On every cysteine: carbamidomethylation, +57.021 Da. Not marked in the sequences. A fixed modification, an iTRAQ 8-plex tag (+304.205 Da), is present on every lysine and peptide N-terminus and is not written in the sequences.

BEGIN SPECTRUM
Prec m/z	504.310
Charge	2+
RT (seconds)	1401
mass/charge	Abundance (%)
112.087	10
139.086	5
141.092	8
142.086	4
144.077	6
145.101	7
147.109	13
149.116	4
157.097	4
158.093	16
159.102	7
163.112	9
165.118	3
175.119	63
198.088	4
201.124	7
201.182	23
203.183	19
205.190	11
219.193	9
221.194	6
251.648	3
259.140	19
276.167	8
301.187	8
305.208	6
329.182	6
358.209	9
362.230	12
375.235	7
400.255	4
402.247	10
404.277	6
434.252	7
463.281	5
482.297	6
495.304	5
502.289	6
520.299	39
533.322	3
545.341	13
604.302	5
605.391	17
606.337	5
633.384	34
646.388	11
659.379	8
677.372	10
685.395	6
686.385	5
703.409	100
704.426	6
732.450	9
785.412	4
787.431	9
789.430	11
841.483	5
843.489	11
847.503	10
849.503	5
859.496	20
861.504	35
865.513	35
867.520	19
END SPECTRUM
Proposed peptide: GTGIVTR
Probability: 98%
PTMs: only the fixed ones | Calculated monoisotopic mass: 1006.6078 Da | Matched intensity: 35% | Backbone bonds with an ion: 6 of 6 | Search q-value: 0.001 | Precursor neutral mass: 1006.605 Da | Order not shown by the fragments: none
What each peak is: {"y1": 175.12, "y2": 276.17, "y3": 375.24, "y5": 545.34, "y6": 646.39, "b1": 362.23, "b2": 463.28, "b3": 520.30, "b4": 633.38, "b5": 732.45, "y1-NH3": 158.09, "y2-NH3": 259.14, "y3-NH3": 358.21, "b3-H2O": 502.29, "a4": 605.39, "precursor-H2O++": 495.30, "immonium R-NH3": 112.09}

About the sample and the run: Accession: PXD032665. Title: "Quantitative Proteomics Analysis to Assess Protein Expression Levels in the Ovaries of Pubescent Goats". The sample was prepared from Capra hircus. The sample: strain: Anhui white goat; material: ovary; itraq mix: prepubertal and pubertal ovaries. The proteins had been digested by trypsin. For these measurements the instrument was Q Exactive HF.